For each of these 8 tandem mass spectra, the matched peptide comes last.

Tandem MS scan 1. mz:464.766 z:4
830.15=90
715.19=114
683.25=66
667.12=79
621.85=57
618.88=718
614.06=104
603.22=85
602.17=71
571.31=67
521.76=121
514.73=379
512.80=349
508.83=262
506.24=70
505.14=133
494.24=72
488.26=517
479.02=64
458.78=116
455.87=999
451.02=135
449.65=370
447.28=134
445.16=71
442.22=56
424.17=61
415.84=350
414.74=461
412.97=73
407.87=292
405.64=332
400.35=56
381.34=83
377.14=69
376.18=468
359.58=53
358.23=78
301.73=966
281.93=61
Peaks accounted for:
376.18 y1+ +K(+229.16)
505.14 y2+ +E
602.17 y3+ +P
301.73 y3++
407.87 y5++ +PD
514.73 y7++ +TL
571.31 y8++ +L
621.85 y9++ +T
614.06 b4+
715.19 b5+ +T
414.74 b6++ +L
521.76 b8++ +TL
405.64 b6-H2O++
512.80 b8-H2O++
618.88 b10-H2O++
377.14 y1+ isotope
Putative peptide: (+229.16)-SAPETLTLPDPEK(+229.16), high
Theoretical neutral mass: 1855.0344 Da
Explained intensity: 54%
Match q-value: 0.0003
Precursor neutral mass: 1855.035 Da
Order not fixed by the main ion series: S1-E4, T7-L8, P9-D10

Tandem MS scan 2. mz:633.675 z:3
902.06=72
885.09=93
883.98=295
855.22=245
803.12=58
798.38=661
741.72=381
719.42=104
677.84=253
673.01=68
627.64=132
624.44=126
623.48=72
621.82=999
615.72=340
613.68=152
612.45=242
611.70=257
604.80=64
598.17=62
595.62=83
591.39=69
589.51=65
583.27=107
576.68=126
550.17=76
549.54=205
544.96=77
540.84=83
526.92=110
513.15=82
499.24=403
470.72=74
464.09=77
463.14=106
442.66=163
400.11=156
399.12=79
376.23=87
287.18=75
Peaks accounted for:
499.24 b7++
677.84 b10++ +TQQ
741.72 b11++ +Q
798.38 b12++ +L
883.98 b14++ +NG
287.18 y3-NH3+
399.12 y4-H2O+
540.84 b8-H2O++
604.80 b9-H2O++
400.11 b2+ or y4-NH3+
Putative peptide: (+229.16)-VAIDQQLTQQQLNGN, fairly high
Theoretical neutral mass: 1898.0060 Da
Explained intensity: 35%
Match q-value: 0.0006
Precursor neutral mass: 1898.003 Da
Order not fixed by the main ion series: V1-L7, T8-Q10, N13-G14

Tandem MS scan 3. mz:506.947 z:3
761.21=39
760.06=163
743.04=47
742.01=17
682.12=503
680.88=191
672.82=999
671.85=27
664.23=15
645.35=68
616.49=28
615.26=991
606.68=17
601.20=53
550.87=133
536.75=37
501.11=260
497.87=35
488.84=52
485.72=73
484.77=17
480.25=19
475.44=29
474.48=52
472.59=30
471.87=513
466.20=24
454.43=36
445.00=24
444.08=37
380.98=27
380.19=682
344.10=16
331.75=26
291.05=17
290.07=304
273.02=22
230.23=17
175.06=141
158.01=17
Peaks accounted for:
175.06 y1+ +R
290.07 y2+ +D
760.06 y6+
380.19 b3++ +(+229.16)-GK(+229.16)D
550.87 b6++ +QNV
615.26 b7++ +E
672.82 b8++ +D
273.02 y2-NH3+
761.21 y6+ isotope
Putative peptide: (+229.16)-GK(+229.16)DQNVEDR, high
Theoretical neutral mass: 1517.8204 Da
Explained intensity: 60%
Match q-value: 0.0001
Precursor neutral mass: 1517.819 Da
Order not fixed by the main ion series: G1-D3, Q4-V6

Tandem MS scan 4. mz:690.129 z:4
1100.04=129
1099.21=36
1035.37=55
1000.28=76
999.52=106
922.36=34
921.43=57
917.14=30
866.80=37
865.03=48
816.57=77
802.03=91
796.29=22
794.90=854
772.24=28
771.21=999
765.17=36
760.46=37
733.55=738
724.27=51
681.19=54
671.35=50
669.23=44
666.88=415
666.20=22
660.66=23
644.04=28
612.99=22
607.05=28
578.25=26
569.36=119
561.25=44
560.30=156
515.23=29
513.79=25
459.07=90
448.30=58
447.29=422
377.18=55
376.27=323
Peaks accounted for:
376.27 y1+ +K(+229.16)
447.29 y2+ +A
560.30 y3+ +L
760.46 y5+ +AE
459.07 y6++ +R
802.03 y12++
917.14 y14++ +TE
607.05 b10++
865.03 b14++
921.43 b15++ +L
999.52 b16++ +R
1100.04 b18++ +AE
377.18 y1+ isotope
448.30 y2+ isotope
561.25 y3+ isotope
Putative peptide: (+229.16)-TPVVEGLTEGEEEELRAELAK(+229.16), high
Theoretical neutral mass: 2756.4849 Da
Explained intensity: 30%
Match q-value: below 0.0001
Precursor neutral mass: 2756.487 Da
Order not fixed by the main ion series: T1-L7, T8-E9, A17-E18

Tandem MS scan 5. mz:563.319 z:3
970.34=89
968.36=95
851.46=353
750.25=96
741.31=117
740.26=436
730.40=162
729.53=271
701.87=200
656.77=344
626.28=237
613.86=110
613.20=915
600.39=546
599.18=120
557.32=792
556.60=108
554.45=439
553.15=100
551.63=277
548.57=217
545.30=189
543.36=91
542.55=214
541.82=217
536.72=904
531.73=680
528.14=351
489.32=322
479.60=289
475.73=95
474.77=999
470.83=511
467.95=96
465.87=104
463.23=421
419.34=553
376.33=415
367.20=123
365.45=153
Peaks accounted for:
376.33 y1+ +K(+229.16)
463.23 y2+ +S
626.28 y3+ +Y
851.46 y5+ +PQ
474.77 y6++ +P
551.63 y8++ +PG
600.39 y9++ +P
489.32 b3+ +(+229.16)-TAS
740.26 b6+ +PPG
419.34 b7++ +P
467.95 b8++ +P
531.73 b9++ +Q
613.20 b10++ +Y
656.77 b11++ +S
465.87 y6-H2O++
557.32 parent-H2O+++
741.31 b6+ isotope
Putative peptide: (+229.16)-TASPPGPPQYSK(+229.16), high
Theoretical neutral mass: 1686.9347 Da
Explained intensity: 60%
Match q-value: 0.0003
Precursor neutral mass: 1686.935 Da
Order not fixed by the main ion series: T1-S3, P5-G6

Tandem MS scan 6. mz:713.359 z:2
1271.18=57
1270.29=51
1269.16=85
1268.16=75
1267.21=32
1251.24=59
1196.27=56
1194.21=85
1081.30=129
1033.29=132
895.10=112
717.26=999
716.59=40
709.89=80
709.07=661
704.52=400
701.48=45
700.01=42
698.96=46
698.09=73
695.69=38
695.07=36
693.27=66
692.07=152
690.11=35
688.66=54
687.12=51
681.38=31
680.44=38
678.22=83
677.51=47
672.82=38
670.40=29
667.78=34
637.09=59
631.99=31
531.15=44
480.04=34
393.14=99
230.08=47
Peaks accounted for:
531.15 y4+
717.26 y5+ +W
1033.29 y8+ +SND
393.14 b1+ +(+229.16)-Y
480.04 b2+ +S
709.07 b4+ +ND
895.10 b5+ +W
1081.30 b6+ +W
1194.21 b7+ +I
1251.24 b8+ +G
692.07 b4-NH3+
704.52 parent-H2O++
709.89 b4+ isotope
Putative peptide: (+229.16)-YSNDWWIGR, high
Theoretical neutral mass: 1424.7040 Da
Explained intensity: 69%
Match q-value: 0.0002
Precursor neutral mass: 1424.703 Da
Order not fixed by the main ion series: N3-D4

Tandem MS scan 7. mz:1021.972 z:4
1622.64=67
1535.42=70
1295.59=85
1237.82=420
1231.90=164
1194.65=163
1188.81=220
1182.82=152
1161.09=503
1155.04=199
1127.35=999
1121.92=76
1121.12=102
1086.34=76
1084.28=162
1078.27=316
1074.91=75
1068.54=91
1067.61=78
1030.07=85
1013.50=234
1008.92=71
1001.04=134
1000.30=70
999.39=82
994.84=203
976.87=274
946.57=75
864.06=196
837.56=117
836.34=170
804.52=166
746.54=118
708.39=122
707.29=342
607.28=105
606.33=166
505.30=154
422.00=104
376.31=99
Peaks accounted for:
376.31 y1+ +K(+229.16)
505.30 y2+ +E
606.33 y3+ +T
707.29 y4+ +T
836.34 y5+ +E
999.39 y6+ +Y
1086.34 y7+ +S
1067.61 y17++
1622.64 y27++
422.00 b5++
746.54 b11++
1237.82 b21++
1295.59 b22++ +D
864.06 b22+++
1068.54 y7-H2O+
1535.42 b26-NH3++
708.39 y4+ isotope
Putative peptide: (+229.16)-RLLDDISNGYDDTEDGGHTLGDC(+57.02)SYSYETTEK(+229.16), fairly high
Theoretical neutral mass: 4083.8533 Da
Explained intensity: 34%
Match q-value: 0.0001
Precursor neutral mass: 4083.859 Da
Order not fixed by the main ion series: R1-D5, I6-D11, D12-D15, G16-G21, C23-Y25

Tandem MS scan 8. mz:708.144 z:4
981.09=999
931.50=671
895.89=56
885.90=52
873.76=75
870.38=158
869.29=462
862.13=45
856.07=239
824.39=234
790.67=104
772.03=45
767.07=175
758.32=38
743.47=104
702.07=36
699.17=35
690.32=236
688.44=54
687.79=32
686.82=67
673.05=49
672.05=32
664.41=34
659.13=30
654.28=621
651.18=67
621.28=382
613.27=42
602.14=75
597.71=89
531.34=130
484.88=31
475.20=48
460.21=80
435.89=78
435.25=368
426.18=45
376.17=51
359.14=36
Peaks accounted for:
359.14 y3+ +LAR
460.21 y4+ +T
531.34 y5+ +A
602.14 y6+ +A
869.29 y9+ +PGL
435.25 y9++
895.89 b14++
931.50 b15++ +A
621.28 b15+++
981.09 b16++ +V
654.28 b16+++
743.47 b19+++ +PGL
767.07 b20+++ +A
790.67 b21+++ +A
824.39 b22+++ +T
597.71 b14+++ or b9-H2O++
870.38 y9+ isotope
Putative peptide: (+229.16)-HEVGYVLGQLQHEAAVPGLAATLAR, high
Theoretical neutral mass: 2828.5500 Da
Explained intensity: 76%
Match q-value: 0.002
Precursor neutral mass: 2828.547 Da
Order not fixed by the main ion series: H1-A14, P17-L19, L23-R25

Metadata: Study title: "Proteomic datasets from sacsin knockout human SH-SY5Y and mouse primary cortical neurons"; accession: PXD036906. Biological source: Mus musculus. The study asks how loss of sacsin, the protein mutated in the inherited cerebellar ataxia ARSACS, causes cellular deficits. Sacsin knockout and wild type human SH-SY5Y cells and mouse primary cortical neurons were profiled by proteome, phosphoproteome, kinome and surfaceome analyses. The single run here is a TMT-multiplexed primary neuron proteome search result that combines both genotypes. Cleavage enzyme: trypsin. Fragmented using CID. Low-resolution MS/MS; allow 0.5 m/z on fragment masses.